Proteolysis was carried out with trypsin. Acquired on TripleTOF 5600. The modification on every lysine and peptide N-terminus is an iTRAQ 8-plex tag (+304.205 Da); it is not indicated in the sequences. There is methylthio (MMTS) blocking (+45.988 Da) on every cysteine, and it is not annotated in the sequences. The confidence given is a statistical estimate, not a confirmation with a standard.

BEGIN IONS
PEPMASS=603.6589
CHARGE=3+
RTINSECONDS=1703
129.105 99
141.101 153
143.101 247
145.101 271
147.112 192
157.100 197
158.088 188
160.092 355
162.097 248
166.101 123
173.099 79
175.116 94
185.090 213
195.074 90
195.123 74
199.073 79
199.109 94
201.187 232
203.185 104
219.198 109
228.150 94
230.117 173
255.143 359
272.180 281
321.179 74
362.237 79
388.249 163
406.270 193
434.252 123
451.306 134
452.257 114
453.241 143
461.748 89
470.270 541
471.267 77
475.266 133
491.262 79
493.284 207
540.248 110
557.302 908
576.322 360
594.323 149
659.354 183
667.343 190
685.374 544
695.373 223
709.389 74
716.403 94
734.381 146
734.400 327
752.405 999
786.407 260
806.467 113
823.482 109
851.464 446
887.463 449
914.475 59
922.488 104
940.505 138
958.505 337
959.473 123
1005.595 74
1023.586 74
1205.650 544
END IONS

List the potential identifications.
- TSTTGVATTQSPTPR, high

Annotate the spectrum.
y(1) = 175.116, internal SP = 185.090, y(2)-NH3 = 255.143, y(4)-H2O = 452.257, y(4)-NH3 = 453.241, y(4) = 470.270, b(2) = 493.284, y(5) = 557.302, b(3)-H2O = 576.322, y(6)-H2O = 667.343, y(6) = 685.374, b(5)-H2O = 734.400, b(5) = 752.405, y(7) = 786.407, a(6) = 823.482, b(6) = 851.464, y(8) = 887.463, y(9) = 958.505

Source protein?
LIM domain only protein 7 (LMO7, Q8WWI1), residues 1576 to 1590.

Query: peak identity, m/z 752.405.
The peak at m/z 752.405 is b(5): the first 5 residues (TSTTG), charge 1+.

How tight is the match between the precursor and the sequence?
The error is -1.9 ppm, given a calculated m/z of 603.6600.